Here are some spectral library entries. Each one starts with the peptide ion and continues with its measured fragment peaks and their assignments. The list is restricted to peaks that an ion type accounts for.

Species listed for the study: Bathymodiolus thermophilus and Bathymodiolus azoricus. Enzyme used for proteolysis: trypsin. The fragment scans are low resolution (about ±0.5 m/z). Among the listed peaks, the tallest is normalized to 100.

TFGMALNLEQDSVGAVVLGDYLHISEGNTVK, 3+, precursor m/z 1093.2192
MZ = 490.19 rel = 5 ann = b5-H2O;
MZ = 718.45 rel = 10 ann = b7-NH3;
MZ = 734.42 rel = 8 ann = y7;
MZ = 848.50 rel = 6 ann = b8;
MZ = 936.79 rel = 11 ann = y18^2;
MZ = 984.54 rel = 10 ann = y9;
MZ = 986.18 rel = 10 ann = y19^2;
MZ = 1010.74 rel = 13 ann = y29^3;
MZ = 1029.65 rel = 18 ann = y20^2;
MZ = 1151.24 rel = 31 ann = y22^2;
MZ = 1215.89 rel = 100 ann = y23^2;
MZ = 1260.70 rel = 9 ann = y11;
MZ = 1272.28 rel = 41 ann = y24^2;
MZ = 1329.39 rel = 64 ann = y25^2;
MZ = 1386.01 rel = 69 ann = y26^2;
MZ = 1389.73 rel = 6 ann = b13-NH3;
MZ = 1421.45 rel = 30 ann = y27^2;
MZ = 1432.76 rel = 7 ann = y13;
MZ = 1515.28 rel = 9 ann = y29^2;
MZ = 1545.71 rel = 10 ann = y14
Conf.: 0.99

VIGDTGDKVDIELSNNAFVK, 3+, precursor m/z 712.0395
MZ = 393.29 rel = 4 ann = y3;
MZ = 464.44 rel = 3 ann = y4;
MZ = 622.04 rel = 31 ann = b12^2;
MZ = 678.53 rel = 42 ann = b13^2;
MZ = 692.47 rel = 21 ann = y6;
MZ = 721.93 rel = 7 ann = b14^2;
MZ = 779.42 rel = 46 ann = y7;
MZ = 780.49 rel = 20 ann = y7 isotope;
MZ = 786.52 rel = 3 ann = b8;
MZ = 825.10 rel = 11 ann = y15^2;
MZ = 871.66 rel = 17 ann = b17^2;
MZ = 875.75 rel = 14 ann = y16^2;
MZ = 892.51 rel = 21 ann = y8;
MZ = 893.60 rel = 9 ann = y8 isotope;
MZ = 945.16 rel = 28 ann = b18^2;
MZ = 961.78 rel = 100 ann = y18^2;
MZ = 994.71 rel = 66 ann = b19^2;
MZ = 1000.57 rel = 6 ann = b10;
MZ = 1001.60 rel = 4 ann = b10 isotope;
MZ = 1021.55 rel = 7 ann = y9;
MZ = 1022.63 rel = 5 ann = y9 isotope;
MZ = 1113.59 rel = 5 ann = b11;
MZ = 1242.64 rel = 7 ann = b12;
MZ = 1243.61 rel = 5 ann = b12 isotope
Conf.: 0.99

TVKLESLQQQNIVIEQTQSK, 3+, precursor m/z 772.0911
MZ = 463.39 rel = 8 ann = y4;
MZ = 571.38 rel = 24 ann = b5;
MZ = 572.35 rel = 8 ann = b5 isotope;
MZ = 591.45 rel = 19 ann = y5;
MZ = 635.55 rel = 16 ann = b11^2 or y11-H2O^2;
MZ = 640.47 rel = 7 ann = b6-H2O;
MZ = 692.15 rel = 85 ann = b12^2;
MZ = 720.37 rel = 50 ann = y6;
MZ = 721.43 rel = 17 ann = y6 isotope;
MZ = 797.99 rel = 10 ann = b14^2;
MZ = 833.48 rel = 66 ann = y7;
MZ = 834.51 rel = 23 ann = y7 isotope;
MZ = 862.70 rel = 11 ann = b15^2;
MZ = 872.76 rel = 9 ann = y15^2;
MZ = 899.60 rel = 14 ann = b8;
MZ = 932.56 rel = 100 ann = y8;
MZ = 933.55 rel = 40 ann = y8 isotope;
MZ = 1041.22 rel = 19 ann = b18^2;
MZ = 1045.66 rel = 9 ann = y9;
MZ = 1084.92 rel = 9 ann = b19^2;
MZ = 1159.64 rel = 9 ann = y10
Conf.: 0.99

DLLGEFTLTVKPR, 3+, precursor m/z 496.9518
MZ = 201.13 rel = 13 ann = a2 or y3^2;
MZ = 229.22 rel = 13 ann = b2;
MZ = 342.32 rel = 7 ann = b3;
MZ = 399.41 rel = 2 ann = b4;
MZ = 421.17 rel = 3 ann = y11^3;
MZ = 546.06 rel = 4 ann = y9^2;
MZ = 574.51 rel = 67 ann = y10^2;
MZ = 631.09 rel = 100 ann = y11^2
Conf.: 0.99

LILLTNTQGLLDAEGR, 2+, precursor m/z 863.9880
MZ = 340.38 rel = 30 ann = b3;
MZ = 453.41 rel = 19 ann = b4;
MZ = 547.29 rel = 38 ann = y5;
MZ = 660.33 rel = 34 ann = y6;
MZ = 751.27 rel = 48 ann = y14^2;
MZ = 830.44 rel = 59 ann = y8;
MZ = 831.52 rel = 20 ann = y8 isotope;
MZ = 854.92 rel = 100 ann = parent-H2O^2;
MZ = 897.72 rel = 20 ann = b8;
MZ = 958.54 rel = 39 ann = y9;
MZ = 959.62 rel = 18 ann = y9 isotope;
MZ = 1050.66 rel = 22 ann = b10-NH3;
MZ = 1059.65 rel = 50 ann = y10;
MZ = 1060.75 rel = 19 ann = y10 isotope;
MZ = 1067.57 rel = 46 ann = b10;
MZ = 1173.67 rel = 46 ann = y11;
MZ = 1274.70 rel = 43 ann = y12;
MZ = 1275.65 rel = 33 ann = y12 isotope;
MZ = 1295.72 rel = 37 ann = b12
Conf.: 0.99